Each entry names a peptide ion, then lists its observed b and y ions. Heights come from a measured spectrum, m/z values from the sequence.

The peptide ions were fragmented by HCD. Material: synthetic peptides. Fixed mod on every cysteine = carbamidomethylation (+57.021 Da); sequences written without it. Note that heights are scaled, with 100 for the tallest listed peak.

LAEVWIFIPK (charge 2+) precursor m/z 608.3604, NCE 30
147.113 (9) [y1] 185.128 (95) [b2] 244.166 (100) [y2] 314.171 (72) [b3]
357.250 (22) [y3] 402.244 (4) [y6^2+] 413.239 (13) [b4] 451.779 (2) [y7^2+]
504.318 (29) [y4] 516.300 (1) [y8^2+] 599.319 (9) [b5] 617.402 (31) [y5]
712.403 (4) [b6] 803.481 (75) [y6] 859.471 (7) [b7] 902.550 (30) [y7]
972.555 (1) [b8] 1031.592 (41) [y8] 1102.630 (21) [y9]

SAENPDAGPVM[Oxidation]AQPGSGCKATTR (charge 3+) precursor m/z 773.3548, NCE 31
159.076 (28) [b2] 175.119 (3) [y1] 276.167 (2) [y2] 288.119 (23) [b3]
377.214 (4) [y3] 402.162 (13) [b4] 440.719 (1) [y8^2+] 448.251 (6) [y4]
469.230 (1) [y9^2+] 499.215 (1) [b5] 517.756 (32) [y10^2+] 576.346 (2) [y5]
581.785 (2) [y11^2+] 617.304 (4) [y12^2+] 685.279 (5) [b7] 690.822 (8) [y13^2+]
736.377 (2) [y6] 740.356 (2) [y14^2+] 742.300 (3) [b8] 788.882 (28) [y15^2+]
793.398 (6) [y7] 817.393 (44) [y16^2+] 852.911 (30) [y17^2+] 880.431 (4) [y8]
910.425 (14) [y18^2+] 937.452 (6) [y9] 958.951 (89) [y19^2+] 1015.973 (7) [y20^2+]
1034.505 (100) [y10] 1080.494 (2) [y21^2+] 1162.563 (11) [y11] 1233.600 (11) [y12]
1284.552 (1) [b13] 1380.636 (6) [y13] 1381.605 (2) [b14]

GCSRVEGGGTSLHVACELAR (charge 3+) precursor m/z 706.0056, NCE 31
175.119 (19) [y1] 218.059 (3) [b2] 246.156 (2) [y2] 359.240 (6) [y3]
478.243 (50) [y8^2+] 481.211 (3) [b10^2+] 488.283 (4) [y4] 524.727 (6) [b11^2+]
534.785 (6) [y9^2+] 578.301 (5) [y10^2+] 628.824 (2) [y11^2+] 648.313 (22) [y5]
649.799 (64) [b13^2+] 685.846 (8) [y13^2+] 689.304 (8) [b6] 699.333 (30) [b14^2+]
714.357 (5) [y14^2+] 719.350 (100) [y6] 734.852 (12) [b15^2+] 803.346 (3) [b8]
814.867 (6) [b16^2+] 818.419 (82) [y7] 828.412 (5) [y16^2+] 860.368 (7) [b9]
879.388 (11) [b17^2+] 935.930 (4) [b18^2+] 955.478 (36) [y8] 961.416 (9) [b10]
971.449 (4) [b19^2+] 1048.448 (21) [b11] 1068.562 (4) [y9] 1155.594 (2) [y10]
1161.532 (50) [b12]

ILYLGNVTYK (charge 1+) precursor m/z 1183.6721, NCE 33
227.175 (100) [b2] 310.176 (42) [y2] 390.239 (95) [b3] 411.224 (55) [y3]
681.357 (35) [y6] 773.456 (27) [b7] 794.441 (31) [y7] 957.504 (46) [y8]